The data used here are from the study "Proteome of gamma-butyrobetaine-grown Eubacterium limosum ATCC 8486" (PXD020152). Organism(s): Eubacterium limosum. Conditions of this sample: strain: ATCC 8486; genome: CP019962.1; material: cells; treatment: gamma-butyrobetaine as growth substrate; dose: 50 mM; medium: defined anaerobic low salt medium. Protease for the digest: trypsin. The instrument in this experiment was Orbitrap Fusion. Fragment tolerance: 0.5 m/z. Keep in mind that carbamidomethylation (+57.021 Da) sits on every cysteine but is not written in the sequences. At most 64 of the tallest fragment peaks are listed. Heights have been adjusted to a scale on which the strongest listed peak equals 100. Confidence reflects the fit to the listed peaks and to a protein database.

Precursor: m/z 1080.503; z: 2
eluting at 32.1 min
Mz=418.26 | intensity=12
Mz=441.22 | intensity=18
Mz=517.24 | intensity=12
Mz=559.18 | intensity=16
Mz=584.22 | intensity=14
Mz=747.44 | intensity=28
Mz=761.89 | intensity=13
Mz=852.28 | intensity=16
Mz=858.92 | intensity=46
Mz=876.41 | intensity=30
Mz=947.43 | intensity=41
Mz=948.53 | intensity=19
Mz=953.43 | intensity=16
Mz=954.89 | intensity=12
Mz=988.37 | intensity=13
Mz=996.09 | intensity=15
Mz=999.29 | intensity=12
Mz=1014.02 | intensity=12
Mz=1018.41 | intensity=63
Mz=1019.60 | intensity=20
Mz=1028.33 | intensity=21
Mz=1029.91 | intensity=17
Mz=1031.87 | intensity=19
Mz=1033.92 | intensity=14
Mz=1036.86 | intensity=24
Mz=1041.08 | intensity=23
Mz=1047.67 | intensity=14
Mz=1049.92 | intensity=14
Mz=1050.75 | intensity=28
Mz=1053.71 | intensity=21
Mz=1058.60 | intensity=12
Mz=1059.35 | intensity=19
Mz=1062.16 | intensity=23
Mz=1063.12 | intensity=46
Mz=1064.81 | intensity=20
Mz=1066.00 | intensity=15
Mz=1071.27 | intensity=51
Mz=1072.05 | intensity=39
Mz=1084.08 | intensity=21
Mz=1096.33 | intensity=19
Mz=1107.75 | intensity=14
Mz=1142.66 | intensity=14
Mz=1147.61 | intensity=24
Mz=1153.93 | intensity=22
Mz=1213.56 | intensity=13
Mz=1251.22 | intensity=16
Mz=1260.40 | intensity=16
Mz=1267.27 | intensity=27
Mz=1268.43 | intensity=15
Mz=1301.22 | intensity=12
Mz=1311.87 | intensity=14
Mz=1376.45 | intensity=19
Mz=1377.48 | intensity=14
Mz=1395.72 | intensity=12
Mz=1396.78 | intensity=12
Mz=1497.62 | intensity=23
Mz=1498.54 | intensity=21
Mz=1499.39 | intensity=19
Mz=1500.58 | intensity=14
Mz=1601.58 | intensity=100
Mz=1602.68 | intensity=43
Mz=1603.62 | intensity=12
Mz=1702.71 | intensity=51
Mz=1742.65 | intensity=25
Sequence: QSEITPEDLEAAETEVGEGR
Match probability: 0.99
Calculated mass: 2158.9866 Da
Intensity explained: 45%
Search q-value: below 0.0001
Source protein: UvrD-like helicase C-terminal domain-containing protein (B2M23_11850, A0AAC9QV13)
Position in protein: 133-152
Order taken from the database: Q1-I4, P6-D8, T14-E15, G17-R20
Fragment ions:
418.26	y4
517.24	y5
747.44	y7
876.41	y8
947.43	y9
1018.41	y10
1147.61	y11
1260.40	y12
1601.58	y15
1702.71	y16
559.18	b5
1142.66	b10
1213.56	b11
1742.65	b16
441.22	b4-NH3
1395.72	b13-H2O
1497.62	b14-NH3
1071.27	precursor-H2O^2
948.53	y9 M+1
1019.60	y10 M+1
1498.54	b14-NH3 M+1
1602.68	y15 M+1